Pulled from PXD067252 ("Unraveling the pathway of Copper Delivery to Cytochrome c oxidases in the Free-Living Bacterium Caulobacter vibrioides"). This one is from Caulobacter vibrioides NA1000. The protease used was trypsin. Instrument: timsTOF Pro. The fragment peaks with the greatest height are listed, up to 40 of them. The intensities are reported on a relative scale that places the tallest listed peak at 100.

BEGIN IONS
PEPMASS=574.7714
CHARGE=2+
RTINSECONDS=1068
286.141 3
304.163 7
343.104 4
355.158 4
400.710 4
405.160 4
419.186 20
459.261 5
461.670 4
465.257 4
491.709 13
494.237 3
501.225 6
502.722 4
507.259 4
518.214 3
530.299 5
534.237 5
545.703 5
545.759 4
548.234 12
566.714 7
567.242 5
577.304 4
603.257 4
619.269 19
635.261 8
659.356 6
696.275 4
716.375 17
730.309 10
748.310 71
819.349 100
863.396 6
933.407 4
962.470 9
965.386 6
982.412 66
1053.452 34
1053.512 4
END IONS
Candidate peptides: {"DAVM[Oxidation]GEAAAAAR": "probable"}
Molecular formula: C45H77N15O18S | Calculated monoisotopic mass: 1147.5292 Da | Matched intensity: 10% | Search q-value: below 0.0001 | Protein match: precorrin-2 dehydrogenase (CCNA_00024, A0A0H3C2J6) | Precursor neutral mass: 1147.528 Da
Peaks accounted for: {"b(3)": 286.141, "y(5)": 459.261, "y(6)": 530.299, "y(7)": 659.356, "y(8)": 716.375, "y(9)": 863.396, "y(10)": 962.470}